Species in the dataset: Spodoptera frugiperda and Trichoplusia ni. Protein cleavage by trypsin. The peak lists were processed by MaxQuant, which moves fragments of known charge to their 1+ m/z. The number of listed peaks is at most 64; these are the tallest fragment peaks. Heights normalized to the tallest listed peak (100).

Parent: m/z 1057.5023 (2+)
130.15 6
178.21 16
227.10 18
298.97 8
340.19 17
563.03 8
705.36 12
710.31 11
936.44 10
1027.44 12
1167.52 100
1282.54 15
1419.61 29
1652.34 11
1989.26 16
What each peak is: y9 1167.52; y10 1282.54; y11 1419.61; y11^2+ 710.31; y15^2+ 936.44; b3 340.19; internal-PE 227.10; internal-PEIIHD 705.36
Candidate: EIPEIIHDPQTNC[Carbamidomethyl]TYQR (high)
Formula: C90H140N26O31S
Mass error: +0.1 ppm
Share of listed intensity explained: 73%
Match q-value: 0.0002